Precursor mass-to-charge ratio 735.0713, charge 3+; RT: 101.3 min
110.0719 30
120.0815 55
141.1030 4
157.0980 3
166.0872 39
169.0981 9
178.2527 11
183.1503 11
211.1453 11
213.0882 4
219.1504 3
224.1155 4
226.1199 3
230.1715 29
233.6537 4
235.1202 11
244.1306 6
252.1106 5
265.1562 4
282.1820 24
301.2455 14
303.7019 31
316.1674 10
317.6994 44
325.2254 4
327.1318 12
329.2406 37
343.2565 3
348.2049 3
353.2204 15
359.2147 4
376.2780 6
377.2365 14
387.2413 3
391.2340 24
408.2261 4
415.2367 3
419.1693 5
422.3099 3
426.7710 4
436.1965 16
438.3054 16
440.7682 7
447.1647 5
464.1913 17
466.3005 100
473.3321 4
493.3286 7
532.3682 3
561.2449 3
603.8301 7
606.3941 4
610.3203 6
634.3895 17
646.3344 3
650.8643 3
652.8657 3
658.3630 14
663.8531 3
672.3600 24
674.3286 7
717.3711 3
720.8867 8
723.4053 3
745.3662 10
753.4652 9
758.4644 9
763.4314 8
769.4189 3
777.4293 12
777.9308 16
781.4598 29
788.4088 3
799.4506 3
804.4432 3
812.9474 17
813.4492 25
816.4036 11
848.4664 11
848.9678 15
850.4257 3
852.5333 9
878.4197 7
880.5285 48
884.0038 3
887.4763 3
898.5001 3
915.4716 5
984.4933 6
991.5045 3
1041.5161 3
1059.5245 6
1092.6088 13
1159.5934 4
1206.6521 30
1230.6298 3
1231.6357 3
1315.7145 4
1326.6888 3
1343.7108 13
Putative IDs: {"[+229.1629]-VHPAFVPDNHPLAAVSGVF": "confident, 99%"}
Mods: a TMT 6/10/11-plex tag on the N-terminus
Calculated mass: 2202.1789 Da
Matched intensity: 78%
Cleavages seen: 15 of 18
Organism: Desulfitobacterium hafniense
Neutral mass: 2202.192 Da
Peptide ends: one end was not made by the enzyme
Order not fixed by the main ion series: P7-D8, V15-G17
Peak labels: 466.30 is b_2, 120.08 is imm. F, 880.53 is b_6, 317.70 is b_4²⁺, 166.09 is y_1, 329.24 is b_1, 1206.65 is b_9, 110.07 is imm. H, 230.17 is whole tag, 781.46 is b_5, 813.45 is b_13²⁺ iso1, 282.18 is b_3²⁺, 672.36 is b_10²⁺, 391.23 is b_5²⁺, 464.19 is int. PDNH, 812.95 is b_13²⁺, 634.39 is b_4, 777.93 is b_12²⁺ iso1, 438.31 is a_2, 848.97 is b_14²⁺ iso1, 353.22 is int. PLAA, 301.25 is a_1, 1092.61 is b_8, 1343.71 is b_10, 777.43 is b_12²⁺, 327.13 is int. PDN, 848.47 is b_14²⁺, 211.15 is int. PL, 235.12 is int. HP, 183.15 is int. PL-CO, 316.17 is int. PAF, 169.10 is int. PA, 852.53 is a_6, 753.47 is a_5, 720.89 is b_11²⁺, 763.43 is y_8, 603.83 is b_9²⁺, 440.77 is b_6²⁺, 674.33 is int. PDNHPL, 244.13 is int. VSG, 252.11 is int. NH, 141.10 is int. PA-CO, 606.39 is a_4, 265.16 is y_2, 224.12 is int. NH-CO, 1315.71 is a_10, 233.65 is b_2²⁺, 213.09 is int. PD, 561.24 is int. PDNHP, 415.24 is int. PAFV, 226.12 is int. VSG-H2O, 1326.69 is b_10-NH3, 157.10 is int. GV, 348.20 is int. HPL, 663.85 is b_10-NH3²⁺

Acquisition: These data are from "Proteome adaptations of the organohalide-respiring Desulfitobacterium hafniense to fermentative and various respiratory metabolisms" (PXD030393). Origin (species): Desulfitobacterium hafniense DCB-2. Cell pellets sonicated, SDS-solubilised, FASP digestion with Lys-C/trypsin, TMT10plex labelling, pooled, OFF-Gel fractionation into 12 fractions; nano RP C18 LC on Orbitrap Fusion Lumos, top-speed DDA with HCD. The sample: strain: DCB-2; material: cells; extract: OFF-Gel peptide fraction; fraction: 07. The peptides result from digestion with trypsin. The mass spectrometer used was Orbitrap Fusion Lumos, with HCD as the fragmentation method.